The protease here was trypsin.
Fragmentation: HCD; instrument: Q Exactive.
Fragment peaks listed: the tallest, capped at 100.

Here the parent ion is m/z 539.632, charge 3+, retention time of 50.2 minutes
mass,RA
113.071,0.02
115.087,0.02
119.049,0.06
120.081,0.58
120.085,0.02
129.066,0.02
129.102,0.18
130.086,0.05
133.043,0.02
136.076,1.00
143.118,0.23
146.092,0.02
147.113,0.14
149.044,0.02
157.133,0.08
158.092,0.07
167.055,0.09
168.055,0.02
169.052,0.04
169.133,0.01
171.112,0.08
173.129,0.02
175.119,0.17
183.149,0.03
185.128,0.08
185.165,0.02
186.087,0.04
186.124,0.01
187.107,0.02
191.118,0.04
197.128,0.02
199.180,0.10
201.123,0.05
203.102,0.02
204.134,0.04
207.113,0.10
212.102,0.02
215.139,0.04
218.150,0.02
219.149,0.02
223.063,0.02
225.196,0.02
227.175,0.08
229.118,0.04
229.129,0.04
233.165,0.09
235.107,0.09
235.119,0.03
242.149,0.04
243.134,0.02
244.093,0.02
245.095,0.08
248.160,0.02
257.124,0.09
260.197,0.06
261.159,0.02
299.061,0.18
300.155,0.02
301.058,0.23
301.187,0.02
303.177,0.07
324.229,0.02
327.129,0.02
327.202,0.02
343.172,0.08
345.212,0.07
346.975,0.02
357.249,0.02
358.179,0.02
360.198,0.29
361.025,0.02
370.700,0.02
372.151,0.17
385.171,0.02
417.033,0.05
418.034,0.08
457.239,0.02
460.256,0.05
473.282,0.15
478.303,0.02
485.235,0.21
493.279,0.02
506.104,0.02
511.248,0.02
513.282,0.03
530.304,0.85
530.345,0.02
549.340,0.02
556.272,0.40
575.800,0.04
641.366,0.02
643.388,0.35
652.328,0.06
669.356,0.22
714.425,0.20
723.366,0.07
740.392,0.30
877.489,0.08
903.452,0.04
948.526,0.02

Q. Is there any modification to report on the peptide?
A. Yes, carbamidomethylation on the N-terminus.

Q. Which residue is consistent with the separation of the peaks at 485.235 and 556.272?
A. The spacing comes out at 71.037. That corresponds to alanine (A), residue mass 71.037.

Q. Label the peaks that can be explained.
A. 175.119 [y1 +R], 303.177 [y3 +GA], 360.198 [y4 +G], 473.282 [y5 +I], 530.304 [y6 +G], 643.388 [y7 +L], 714.425 [y8 +A], 877.489 [y9 +Y], 948.526 [y10 +A], 129.066 [b1 +(cam)-A], 257.124 [b2 +Q], 372.151 [b3 +D], 485.235 [b4 +L], 556.272 [b5 +A], 669.356 [b6 +L], 740.392 [b7 +A], 903.452 [b8 +Y], 158.092 [y1-NH3], 343.172 [y4-NH3], 513.282 [y6-NH3], 652.328 [b6-NH3], 723.366 [b7-NH3], 229.129 [a2], 457.239 [a4], 641.366 [a6], 143.118 [internal-LG-CO], 157.133 [internal-LA-CO], 171.112 [internal-LG], 185.128 [internal-LA], 186.087 [internal-GGA], 201.123 [internal-DL-CO], 207.113 [internal-AY-CO], 229.118 [internal-DL], 235.107 [internal-AY], 242.149 [internal-ALG], 244.093 [internal-QD], 300.155 [internal-DLA], 136.076 [imm Y]

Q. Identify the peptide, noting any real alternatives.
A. (cam)-AQDLALAYALGIGGAR
Certainty: 90%

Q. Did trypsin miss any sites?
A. Zero.

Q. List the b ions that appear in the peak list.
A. b1, b2, b3, b4, b5, b6, b7 and b8.